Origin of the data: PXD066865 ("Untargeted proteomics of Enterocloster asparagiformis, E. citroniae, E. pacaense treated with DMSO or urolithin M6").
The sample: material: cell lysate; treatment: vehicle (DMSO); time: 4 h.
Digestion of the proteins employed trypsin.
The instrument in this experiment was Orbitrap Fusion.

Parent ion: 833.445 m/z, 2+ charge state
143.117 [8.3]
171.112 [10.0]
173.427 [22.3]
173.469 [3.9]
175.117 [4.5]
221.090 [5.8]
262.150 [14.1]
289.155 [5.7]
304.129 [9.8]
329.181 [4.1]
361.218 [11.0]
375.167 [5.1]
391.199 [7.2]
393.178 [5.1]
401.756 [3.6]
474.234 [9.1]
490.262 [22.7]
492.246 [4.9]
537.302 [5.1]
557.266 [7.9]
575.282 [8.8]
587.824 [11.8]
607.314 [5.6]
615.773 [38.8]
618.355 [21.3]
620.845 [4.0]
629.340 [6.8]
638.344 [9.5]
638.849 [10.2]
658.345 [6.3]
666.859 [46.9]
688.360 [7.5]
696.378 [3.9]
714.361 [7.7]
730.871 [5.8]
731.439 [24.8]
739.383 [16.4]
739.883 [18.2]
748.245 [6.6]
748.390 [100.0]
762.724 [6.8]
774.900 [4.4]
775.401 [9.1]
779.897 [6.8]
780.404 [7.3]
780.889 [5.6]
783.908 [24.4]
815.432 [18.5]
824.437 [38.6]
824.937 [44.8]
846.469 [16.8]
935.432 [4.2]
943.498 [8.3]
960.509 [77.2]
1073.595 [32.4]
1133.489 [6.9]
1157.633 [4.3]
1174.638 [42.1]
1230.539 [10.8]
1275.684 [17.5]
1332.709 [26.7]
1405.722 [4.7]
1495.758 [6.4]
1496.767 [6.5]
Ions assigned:
ion	m/z
y1+ +R	175.117
y2+ +S	262.150
y3+ +V	361.218
y4+ +E	490.262
y5+ +K	618.355
y6+ +I	731.439
y7+ +D	846.469
y8+ +N	960.509
y9+ +I	1073.595
y9++	537.302
y10+ +T	1174.638
y10++	587.824
y11+ +T	1275.684
y11++	638.344
y12+ +G	1332.709
y12++	666.859
y13+ +Y	1495.758
y13++	748.390
y14++ +A	783.908
b2+ +VA	171.112
b4+ +YG	391.199
b5+ +T	492.246
b9+	935.432
y11-H2O++	629.340
y12-NH3++	658.345
y13-H2O++	739.383
y13-NH3++	739.883
y14-H2O++	774.900
y14-NH3++	775.401
b5-H2O+	474.234
b6-H2O+	575.282
b7-H2O+	688.360
a2+	143.117
parent-H2O++	824.437
parent-NH3++	824.937
internal YG	221.090
internal TIN	329.181
internal AYGT	393.178
y11++ 13C	638.849
y13+ 13C	1496.767
Sequence: VAYGTTINDIKEVSR
Estimated confidence: high
Other candidates: n/a
Molecular formula: C72H120N20O25
Source protein: Carbohydrate diacid regulator (ABID13_000391, A0A3E2V2S2)
Location: 217-231
Organism: Enterocloster citroniae
Neutral mass: 1664.875 Da
Order taken from the database: none